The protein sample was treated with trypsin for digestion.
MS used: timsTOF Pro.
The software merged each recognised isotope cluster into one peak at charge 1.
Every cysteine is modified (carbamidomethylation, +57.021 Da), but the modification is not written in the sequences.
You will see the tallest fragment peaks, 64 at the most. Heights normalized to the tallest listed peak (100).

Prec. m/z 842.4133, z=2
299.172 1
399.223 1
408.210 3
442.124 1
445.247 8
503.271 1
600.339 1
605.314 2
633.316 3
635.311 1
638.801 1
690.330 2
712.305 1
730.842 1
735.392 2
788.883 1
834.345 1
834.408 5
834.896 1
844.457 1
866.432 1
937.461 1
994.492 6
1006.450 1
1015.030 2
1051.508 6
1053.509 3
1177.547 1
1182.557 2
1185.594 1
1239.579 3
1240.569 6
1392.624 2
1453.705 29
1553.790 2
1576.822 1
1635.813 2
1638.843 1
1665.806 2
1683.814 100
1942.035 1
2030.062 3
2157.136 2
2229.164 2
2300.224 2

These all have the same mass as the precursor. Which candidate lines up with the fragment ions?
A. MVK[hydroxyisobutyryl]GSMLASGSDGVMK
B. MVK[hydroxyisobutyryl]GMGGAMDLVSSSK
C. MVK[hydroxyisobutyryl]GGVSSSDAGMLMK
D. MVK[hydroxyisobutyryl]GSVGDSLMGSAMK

Candidate B, MVK[hydroxyisobutyryl]GMGGAMDLVSSSK. Matched ions (b and y): 4 for A, 14 for B, 4 for C and 4 for D.

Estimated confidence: probable
Fragment assignments:
408.210 → y4
735.392 → y7
866.432 → y8
937.461 → y9
994.492 → y10
1051.508 → y11
1182.557 → y12
1239.579 → y13
1453.705 → y14
445.247 → b3
633.316 → b5
690.330 → b6
1177.547 → b11
638.801 → b12^2
605.314 → a5
1683.814 → p